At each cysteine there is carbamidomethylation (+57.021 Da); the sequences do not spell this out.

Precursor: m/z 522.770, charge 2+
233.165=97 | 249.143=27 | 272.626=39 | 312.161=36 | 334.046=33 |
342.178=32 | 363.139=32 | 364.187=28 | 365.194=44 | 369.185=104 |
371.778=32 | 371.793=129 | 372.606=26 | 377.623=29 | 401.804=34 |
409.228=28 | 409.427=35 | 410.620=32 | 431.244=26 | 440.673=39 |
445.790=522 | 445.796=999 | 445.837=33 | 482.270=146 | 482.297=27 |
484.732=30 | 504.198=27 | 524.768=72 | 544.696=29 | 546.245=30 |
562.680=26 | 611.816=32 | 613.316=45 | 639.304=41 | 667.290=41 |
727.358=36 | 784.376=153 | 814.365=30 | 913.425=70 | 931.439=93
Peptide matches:
1) LFGNMLGGHV | secure
Mods: none | Calculated monoisotopic mass: 1043.5222 Da | Explained intensity: 24% | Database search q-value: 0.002 | Source protein: ATP synthase subunit a (atpB, A0A0H3C557) | Order not fixed by the main ion series: G8-V10
Marked peaks: 233.165 = a2+, 312.161 = y3+, 364.187 = y7++, 365.194 = int. LGGH, 369.185 = y4+, 482.270 = y5+, 546.245 = b5-NH3+, 613.316 = y6+, 727.358 = y7+, 784.376 = y8+, 931.439 = y9+

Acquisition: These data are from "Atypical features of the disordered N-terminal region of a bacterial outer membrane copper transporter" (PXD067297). The sample was prepared from Caulobacter vibrioides NA1000. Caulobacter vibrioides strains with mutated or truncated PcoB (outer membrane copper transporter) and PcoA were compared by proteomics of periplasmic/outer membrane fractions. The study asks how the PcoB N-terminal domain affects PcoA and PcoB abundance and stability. Experimental condition: strain: NA1000; medium: PYE. Protease for the digest: trypsin. Data were collected on timsTOF Pro.